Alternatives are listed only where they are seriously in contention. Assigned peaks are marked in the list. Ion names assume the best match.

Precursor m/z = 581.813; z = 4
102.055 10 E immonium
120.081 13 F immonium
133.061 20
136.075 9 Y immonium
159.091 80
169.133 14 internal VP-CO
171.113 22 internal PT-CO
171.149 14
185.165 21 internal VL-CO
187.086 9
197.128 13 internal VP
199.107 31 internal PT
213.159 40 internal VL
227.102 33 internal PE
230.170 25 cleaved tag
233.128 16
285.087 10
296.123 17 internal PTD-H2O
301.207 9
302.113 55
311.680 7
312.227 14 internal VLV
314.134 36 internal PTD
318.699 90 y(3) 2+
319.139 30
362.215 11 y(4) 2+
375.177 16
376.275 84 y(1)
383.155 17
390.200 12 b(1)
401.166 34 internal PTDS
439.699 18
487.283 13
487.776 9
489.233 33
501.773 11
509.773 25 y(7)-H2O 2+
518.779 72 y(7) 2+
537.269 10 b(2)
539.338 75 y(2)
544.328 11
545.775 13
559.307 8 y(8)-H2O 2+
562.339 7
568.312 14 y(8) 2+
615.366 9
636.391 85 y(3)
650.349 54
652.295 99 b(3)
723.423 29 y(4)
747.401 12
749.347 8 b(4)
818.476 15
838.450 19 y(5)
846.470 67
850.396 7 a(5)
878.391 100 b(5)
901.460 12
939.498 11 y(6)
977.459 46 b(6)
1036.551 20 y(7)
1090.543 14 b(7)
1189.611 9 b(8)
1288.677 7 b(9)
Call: [+229.1629]-C[+57.0215]FDPEVLVVPTDSPYK[+229.1629]
Conf.: 99%
Modified residues: a TMT 6/10/11-plex tag on the N-terminus, carbamidomethylation on C1 and a TMT 6/10/11-plex tag on K16 | Explained intensity: 68% | Bonds covered: 15 of 15 | Protein match: Tripartite tricarboxylate transporter substrate binding protein (DQK91_02585, A0A6P1ZQS4) | Residues: 121-136 | Neutral mass: 2323.223 Da | Cleavage: one end was not made by the enzyme | Order not fixed by the main ion series: none

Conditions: The sample was sourced from Oceanidesulfovibrio marinus. Experimental condition: run type: fraction series; strain: CS1; material: cells. Protease used: trypsin. Run on Q Exactive Plus, fragmented with HCD.